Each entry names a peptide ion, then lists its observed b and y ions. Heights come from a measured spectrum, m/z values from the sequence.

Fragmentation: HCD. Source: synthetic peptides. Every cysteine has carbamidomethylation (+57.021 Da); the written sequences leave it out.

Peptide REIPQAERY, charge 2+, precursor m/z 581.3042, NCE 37
182.081 ... 17 "y1"
248.648 ... 5 "b4^2"
286.151 ... 40 "b2"
312.677 ... 10 "b5^2"
338.182 ... 42 "y2"
348.195 ... 3 "b6^2"
399.235 ... 71 "b3"
467.225 ... 5 "y3"
490.767 ... 44 "b8^2"
496.288 ... 8 "b4"
538.262 ... 11 "y4"
624.346 ... 51 "b5"
666.321 ... 7 "y5"
695.383 ... 37 "b6"
763.373 ... 100 "y6"
824.426 ... 58 "b7"
876.457 ... 40 "y7"
1005.500 ... 28 "y8"

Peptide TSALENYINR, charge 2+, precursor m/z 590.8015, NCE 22
175.119 ... 8 "y1"
189.087 ... 32 "b2"
260.124 ... 46 "b3"
289.162 ... 27 "y2"
373.208 ... 29 "b4"
402.246 ... 29 "y3"
404.701 ... 3 "y6^2"
461.243 ... 10 "y7^2"
496.762 ... 33 "y8^2"
502.251 ... 16 "b5"
540.278 ... 12 "y9^2"
565.309 ... 23 "y4"
616.294 ... 4 "b6"
679.352 ... 68 "y5"
779.357 ... 6 "b7"
808.395 ... 100 "y6"
892.441 ... 4 "b8"
921.479 ... 49 "y7"
992.516 ... 46 "y8"
1006.484 ... 2 "b9"
1079.548 ... 3 "y9"

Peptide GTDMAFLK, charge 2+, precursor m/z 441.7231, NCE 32
147.113 ... 63 "y1"
159.076 ... 49 "b2"
260.197 ... 62 "y2"
274.103 ... 16 "b3"
305.175 ... 1 "y5^2"
407.265 ... 47 "y3"
413.212 ... 1 "y7^2"
478.302 ... 65 "y4"
609.343 ... 53 "y5"
724.370 ... 100 "y6"
825.417 ... 2 "y7"

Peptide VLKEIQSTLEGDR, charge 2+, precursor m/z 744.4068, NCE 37
175.119 ... 43 "y1"
213.160 ... 11 "b2"
290.146 ... 2 "y2"
341.255 ... 8 "b3"
347.167 ... 34 "y3"
470.297 ... 48 "b4"
476.210 ... 11 "y4"
583.381 ... 6 "b5"
589.294 ... 12 "y5"
638.331 ... 33 "y11^2"
690.342 ... 19 "y6"
694.873 ... 6 "y12^2"
777.374 ... 75 "y7"
905.432 ... 86 "y8"
1018.516 ... 100 "y9"
1147.559 ... 98 "y10"
1275.654 ... 33 "y11"
1388.738 ... 3 "y12"

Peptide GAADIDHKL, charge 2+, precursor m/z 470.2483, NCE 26
129.066 ... 46 "b2"
132.102 ... 5 "y1"
200.103 ... 20 "b3"
260.197 ... 14 "y2"
313.187 ... 7 "y5^2"
315.130 ... 22 "b4"
370.701 ... 15 "y6^2"
397.256 ... 25 "y3"
404.701 ... 4 "b8^2"
406.219 ... 100 "y7^2"
428.214 ... 6 "b5"
441.738 ... 24 "y8^2"
512.283 ... 29 "y4"
543.241 ... 2 "b6"
625.367 ... 33 "y5"
740.394 ... 58 "y6"
808.395 ... 6 "b8"
811.431 ... 69 "y7"

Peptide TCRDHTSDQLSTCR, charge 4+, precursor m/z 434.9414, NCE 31
175.119 ... 8 "y1"
262.086 ... 2 "b2"
262.118 ... 2 "y4^2"
335.150 ... 14 "y2"
335.640 ... 6 "b5^2"
386.164 ... 13 "b6^2"
418.187 ... 2 "b3"
429.680 ... 7 "b7^2"
434.523 ... 3 "b11^3"
436.197 ... 43 "y3"
487.193 ... 100 "b8^2"
523.229 ... 90 "y4"
533.214 ... 13 "b4"
551.223 ... 72 "b9^2"
607.765 ... 3 "b10^2"
636.313 ... 5 "y5"
670.273 ... 13 "b5"
771.320 ... 1 "b6"
973.379 ... 12 "b8"